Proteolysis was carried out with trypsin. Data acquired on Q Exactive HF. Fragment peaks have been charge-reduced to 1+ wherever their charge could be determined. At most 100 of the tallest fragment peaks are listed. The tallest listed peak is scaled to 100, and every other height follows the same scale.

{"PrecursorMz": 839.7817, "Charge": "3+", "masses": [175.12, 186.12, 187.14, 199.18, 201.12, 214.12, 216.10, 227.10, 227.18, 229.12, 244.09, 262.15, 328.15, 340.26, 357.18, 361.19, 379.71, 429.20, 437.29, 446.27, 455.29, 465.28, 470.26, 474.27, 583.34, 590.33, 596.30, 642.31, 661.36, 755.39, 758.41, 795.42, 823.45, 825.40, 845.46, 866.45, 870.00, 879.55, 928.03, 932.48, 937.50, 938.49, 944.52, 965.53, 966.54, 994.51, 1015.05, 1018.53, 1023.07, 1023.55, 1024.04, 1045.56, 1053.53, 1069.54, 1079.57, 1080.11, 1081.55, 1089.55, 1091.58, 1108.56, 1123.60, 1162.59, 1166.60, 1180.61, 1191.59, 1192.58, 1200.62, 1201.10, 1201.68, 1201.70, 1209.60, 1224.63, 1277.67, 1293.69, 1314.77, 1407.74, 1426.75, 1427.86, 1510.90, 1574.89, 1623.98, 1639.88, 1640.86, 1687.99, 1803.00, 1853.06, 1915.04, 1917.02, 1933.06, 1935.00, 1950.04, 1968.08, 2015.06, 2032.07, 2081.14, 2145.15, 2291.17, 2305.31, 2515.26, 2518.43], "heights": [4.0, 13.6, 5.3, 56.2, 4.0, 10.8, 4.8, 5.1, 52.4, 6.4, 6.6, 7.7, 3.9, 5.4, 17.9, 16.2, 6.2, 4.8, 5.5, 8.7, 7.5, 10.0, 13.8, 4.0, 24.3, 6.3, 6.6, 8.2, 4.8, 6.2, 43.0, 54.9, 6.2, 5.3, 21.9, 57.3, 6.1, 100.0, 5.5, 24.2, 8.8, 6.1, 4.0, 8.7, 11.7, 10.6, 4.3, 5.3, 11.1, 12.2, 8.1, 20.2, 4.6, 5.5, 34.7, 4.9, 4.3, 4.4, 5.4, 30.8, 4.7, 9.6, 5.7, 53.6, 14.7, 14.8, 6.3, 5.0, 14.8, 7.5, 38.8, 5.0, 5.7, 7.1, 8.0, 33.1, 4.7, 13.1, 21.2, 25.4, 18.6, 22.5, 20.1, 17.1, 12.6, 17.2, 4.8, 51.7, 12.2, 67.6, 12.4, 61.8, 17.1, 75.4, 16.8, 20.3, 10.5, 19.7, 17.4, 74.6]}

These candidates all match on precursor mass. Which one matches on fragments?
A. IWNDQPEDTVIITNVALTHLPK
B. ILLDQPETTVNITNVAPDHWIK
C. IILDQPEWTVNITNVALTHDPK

Answer: B (ILLDQPETTVNITNVAPDHWIK). In terms of matched b and y ions, the counts are 0 for A, 16 for B and 8 for C.

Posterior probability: 99%
Fragment assignments: [(199.18, "a2"), (227.18, "b2"), (328.15, "int. PET"), (340.26, "b3"), (357.18, "int. LDQ"), (429.20, "int. PETT"), (446.27, "y3"), (455.29, "b4"), (470.26, "int. LLDQ"), (583.34, "b5"), (642.31, "int. PETTVN"), (795.42, "y6"), (866.45, "y7"), (965.53, "y8"), (994.51, "b9-NH3"), (1079.57, "y9"), (1089.55, "y19^2+"), (1162.59, "y10-H2O"), (1180.61, "y10"), (1224.63, "b11"), (1293.69, "y11"), (1407.74, "y12"), (1917.02, "b18-H2O"), (1935.00, "b18"), (2291.17, "y20")]